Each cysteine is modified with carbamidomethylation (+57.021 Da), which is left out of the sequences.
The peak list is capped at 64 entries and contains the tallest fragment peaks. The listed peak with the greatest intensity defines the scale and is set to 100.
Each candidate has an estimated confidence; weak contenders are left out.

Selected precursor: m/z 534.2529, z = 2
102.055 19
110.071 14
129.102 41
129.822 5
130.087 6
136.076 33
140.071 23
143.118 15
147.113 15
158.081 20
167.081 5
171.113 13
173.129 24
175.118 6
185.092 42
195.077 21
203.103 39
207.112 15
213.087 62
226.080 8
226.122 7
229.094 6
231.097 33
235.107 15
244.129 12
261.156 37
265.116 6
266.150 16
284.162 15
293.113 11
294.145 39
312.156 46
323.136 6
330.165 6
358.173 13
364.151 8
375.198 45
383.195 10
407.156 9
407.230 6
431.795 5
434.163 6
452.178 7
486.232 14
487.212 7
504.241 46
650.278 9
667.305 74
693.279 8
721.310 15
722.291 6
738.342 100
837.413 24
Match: ETVAYENNK
Conf.: very high
Chemical formula: C45H70N12O18
Mass error: -1.7 ppm
Share of listed intensity explained: 74%
Backbone bonds with an ion: 7 of 8
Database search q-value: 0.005
Protein match: Ring-infected erythrocyte surface antigen (PF3D7_1149200, Q8IHN1)
Neutral mass: 1066.491 Da
Order not shown by the fragments: E1-T2
Peak identities: {"a1": 102.06, "y1-H2O": 129.10, "y1-NH3": 130.09, "imm(Y)": 136.08, "int. VA-CO": 143.12, "y1": 147.11, "int. VA": 171.11, "a2": 203.10, "int. AY-CO": 207.11, "b2-H2O": 213.09, "int. NN": 229.09, "b2": 231.10, "int. AY": 235.11, "y2-NH3": 244.13, "y2": 261.16, "int. YE-CO": 265.12, "int. YE": 293.11, "b3-H2O": 312.16, "b3": 330.17, "y3-NH3": 358.17, "int. AYE": 364.15, "y3": 375.20, "b4-H2O": 383.20, "int. YEN": 407.16, "y4-H2O": 486.23, "y4-NH3": 487.21, "y4": 504.24, "y5-NH3": 650.28, "y5": 667.31, "y6-NH3": 721.31, "y6": 738.34, "y7": 837.41}

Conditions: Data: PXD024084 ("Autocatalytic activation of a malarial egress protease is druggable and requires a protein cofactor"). Taxon: Plasmodium falciparum 3D7. Schizont lysates were immunoprecipitated with anti-HA magnetic beads, separated by SDS-PAGE, and Coomassie bands were excised and digested in-gel with trypsin. Nano-LC on a C18 EasySpray column, DDA on an Orbitrap Fusion Lumos. Enzymatic digestion was performed using trypsin. The peptide ions were fragmented by HCD; the mass spectrometer was Orbitrap Fusion Lumos.